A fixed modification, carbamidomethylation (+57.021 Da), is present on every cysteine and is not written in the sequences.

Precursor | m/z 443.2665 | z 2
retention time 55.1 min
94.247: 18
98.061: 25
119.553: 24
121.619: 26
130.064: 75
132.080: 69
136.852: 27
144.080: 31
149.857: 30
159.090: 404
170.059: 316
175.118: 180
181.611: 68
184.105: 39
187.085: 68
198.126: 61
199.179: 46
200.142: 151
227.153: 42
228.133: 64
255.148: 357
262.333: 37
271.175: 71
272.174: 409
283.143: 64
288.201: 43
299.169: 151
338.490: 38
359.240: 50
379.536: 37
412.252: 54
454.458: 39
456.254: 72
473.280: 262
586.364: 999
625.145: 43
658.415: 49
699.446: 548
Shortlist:
- WLINAIR 99%
Precursor mass error: -5.4 ppm
Matched intensity: 65%
Cleavages seen: 6 of 6
Precursor neutral mass: 884.518 Da
Order taken from the database: none
Matched peaks:
175.118: y1
288.201: y2
359.240: y3
473.280: y4
586.364: y5
699.446: y6
271.175: y2-NH3
456.254: y4-NH3
272.174: a2
228.133: int. IN
299.169: int. INA
412.252: int. LINA
159.090: immonium W

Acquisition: Peptides were produced with trypsin as the protease. The instrument in this experiment was Orbitrap Fusion Lumos; ions were fragmented by HCD.